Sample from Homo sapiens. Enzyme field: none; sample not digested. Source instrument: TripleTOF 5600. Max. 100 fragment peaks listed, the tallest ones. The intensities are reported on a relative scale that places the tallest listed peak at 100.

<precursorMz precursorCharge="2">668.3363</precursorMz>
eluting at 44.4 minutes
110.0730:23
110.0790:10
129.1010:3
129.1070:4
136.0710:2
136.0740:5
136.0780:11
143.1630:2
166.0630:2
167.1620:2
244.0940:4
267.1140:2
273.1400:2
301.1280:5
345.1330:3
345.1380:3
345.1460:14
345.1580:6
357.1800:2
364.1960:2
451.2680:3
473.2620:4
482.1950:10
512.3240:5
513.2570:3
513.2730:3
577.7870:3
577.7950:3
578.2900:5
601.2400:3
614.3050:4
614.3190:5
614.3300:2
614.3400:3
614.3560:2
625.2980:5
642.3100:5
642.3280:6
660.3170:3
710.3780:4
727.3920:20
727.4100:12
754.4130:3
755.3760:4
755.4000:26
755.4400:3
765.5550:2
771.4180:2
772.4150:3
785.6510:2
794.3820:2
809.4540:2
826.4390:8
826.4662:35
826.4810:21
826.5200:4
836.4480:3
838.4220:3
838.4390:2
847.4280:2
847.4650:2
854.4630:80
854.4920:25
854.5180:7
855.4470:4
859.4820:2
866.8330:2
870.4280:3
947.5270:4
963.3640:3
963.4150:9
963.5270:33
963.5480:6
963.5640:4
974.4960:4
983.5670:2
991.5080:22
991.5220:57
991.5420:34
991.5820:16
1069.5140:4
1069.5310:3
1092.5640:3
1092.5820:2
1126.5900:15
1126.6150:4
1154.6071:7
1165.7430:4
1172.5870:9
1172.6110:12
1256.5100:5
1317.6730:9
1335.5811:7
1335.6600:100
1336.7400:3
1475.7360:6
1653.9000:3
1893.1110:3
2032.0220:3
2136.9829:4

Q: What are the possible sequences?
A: NELRELVHYY
Certainty: 99%
Alternatives: -

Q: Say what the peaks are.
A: 1335.6600: precursor, 854.4630: b7, 991.5220: b8, 963.5270: a8, 755.4000: b6, 110.0730: imm. H, 1126.5900: a9, 345.1460: y2, 727.4100: a6, 482.1950: y3, 1154.6071: b9, 642.3280: b5, 614.3190: a5, 625.2980: b5-NH3, 136.0740: imm. Y, 244.0940: b2, 974.4960: b8-NH3, 577.7950: b9(2+), 513.2730: b4, 836.4480: b7-H2O, 1092.5820: y8, 357.1800: b3

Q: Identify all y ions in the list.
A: y2, y3 and y8.

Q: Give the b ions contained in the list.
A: b2, b3, b4, b5, b6, b7, b8 and b9.

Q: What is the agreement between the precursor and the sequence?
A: Error -2.9 ppm vs. calculated m/z 668.3382.